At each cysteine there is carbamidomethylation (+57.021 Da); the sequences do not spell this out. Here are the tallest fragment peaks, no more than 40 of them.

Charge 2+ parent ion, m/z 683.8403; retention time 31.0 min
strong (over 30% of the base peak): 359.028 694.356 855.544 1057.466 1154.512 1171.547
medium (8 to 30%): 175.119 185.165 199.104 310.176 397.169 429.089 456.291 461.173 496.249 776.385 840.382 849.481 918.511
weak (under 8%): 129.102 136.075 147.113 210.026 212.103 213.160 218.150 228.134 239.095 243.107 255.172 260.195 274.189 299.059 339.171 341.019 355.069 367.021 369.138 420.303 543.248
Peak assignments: y1 (147.113), y2 (310.176), y5 (694.356), y8 (1057.466), y9 (1154.512), b2 (213.160), y1-H2O (129.102), y5-NH3++ (339.171), a2 (185.165), internal PTM[+15.9949]D (461.173), immonium Y (136.075)
Call: LVPTM[+15.9949]DPTWYK
Certainty: 99%
Mods: oxidation on M5
Molecular formula: C64H95N13O18S
Precursor mass error: +1.6 ppm
Intensity explained: 41%
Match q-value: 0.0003
Protein match: Uncharacterized protein (CHLRE_03g175500v5, A8IE17)
Taxon: Chlamydomonas reinhardtii
Observed mass: 1365.666 Da

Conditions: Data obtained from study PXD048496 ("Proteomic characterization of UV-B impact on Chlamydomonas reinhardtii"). Sample origin: Chlamydomonas reinhardtii. Experimental condition: material: cells, membrane-enriched pellet; treatment: UV-B; time: 16 h; medium: High Salt Medium. The digestion used trypsin. The peptides were measured on Q Exactive HF.